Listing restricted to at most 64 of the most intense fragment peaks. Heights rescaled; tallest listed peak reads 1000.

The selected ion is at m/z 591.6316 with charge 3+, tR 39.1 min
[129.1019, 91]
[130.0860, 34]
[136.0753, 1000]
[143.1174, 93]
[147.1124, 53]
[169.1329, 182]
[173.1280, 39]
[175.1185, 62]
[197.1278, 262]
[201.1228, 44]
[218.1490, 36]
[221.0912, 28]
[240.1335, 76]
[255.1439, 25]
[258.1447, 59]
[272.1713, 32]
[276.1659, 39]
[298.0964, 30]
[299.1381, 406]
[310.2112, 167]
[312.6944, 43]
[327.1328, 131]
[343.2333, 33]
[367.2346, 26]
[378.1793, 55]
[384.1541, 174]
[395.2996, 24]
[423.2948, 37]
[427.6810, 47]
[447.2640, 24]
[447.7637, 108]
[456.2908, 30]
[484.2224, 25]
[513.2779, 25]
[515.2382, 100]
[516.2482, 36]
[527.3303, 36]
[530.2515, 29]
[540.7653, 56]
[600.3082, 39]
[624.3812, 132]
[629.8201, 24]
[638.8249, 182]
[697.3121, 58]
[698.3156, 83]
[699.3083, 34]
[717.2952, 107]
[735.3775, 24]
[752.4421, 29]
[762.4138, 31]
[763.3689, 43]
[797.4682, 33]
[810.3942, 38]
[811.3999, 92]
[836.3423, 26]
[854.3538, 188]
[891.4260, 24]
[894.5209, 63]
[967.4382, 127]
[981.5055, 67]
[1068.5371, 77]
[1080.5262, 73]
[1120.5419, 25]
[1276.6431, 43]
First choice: YYGIPVILHSDHC[+57.0215]AK
Assignment confidence: very strong
Lower-ranked matches: none found
Theoretical neutral mass: 1771.8716 Da | Precursor mass error: +0.8 ppm | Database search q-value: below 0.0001 | Protein match: fructose-bisphosphate aldolase (Fba3, B7G4R3) | Taxon: Phaeodactylum tricornutum | Measured neutral mass: 1771.873 Da | Residues the ladder does not order: P5-V6, S10-D11
Fragment annotation:
* 147.1124 = y1
* 218.1490 = y2
* 378.1793 = y3
* 515.2382 = y4
* 717.2952 = y6
* 854.3538 = y7
* 427.6810 = y7++
* 967.4382 = y8
* 484.2224 = y8++
* 1080.5262 = y9
* 540.7653 = y9++
* 1276.6431 = y11
* 638.8249 = y11++
* 327.1328 = b2
* 384.1541 = b3
* 629.8201 = b11++
* 129.1019 = y1-H2O
* 130.0860 = y1-NH3
* 201.1228 = y2-NH3
* 836.3423 = y7-H2O
* 299.1381 = a2
* 169.1329 = internal-PV-CO
* 197.1278 = internal-PV
* 221.0912 = internal-YG
* 298.0964 = internal-HC[+57.0215]
* 310.2112 = internal-IPV
* 367.2346 = internal-GIPV
* 423.2948 = internal-IPVI
* 136.0753 = imm Y

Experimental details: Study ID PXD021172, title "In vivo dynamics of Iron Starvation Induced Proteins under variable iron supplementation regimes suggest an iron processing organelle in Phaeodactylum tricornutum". The biological source of the sample is Phaeodactylum tricornutum. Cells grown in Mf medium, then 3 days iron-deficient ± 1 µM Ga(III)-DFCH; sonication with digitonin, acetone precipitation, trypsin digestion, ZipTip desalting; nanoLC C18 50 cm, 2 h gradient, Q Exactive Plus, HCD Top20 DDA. Sample details: material: cells. The digestion used trypsin. Which instrument? Q Exactive Plus.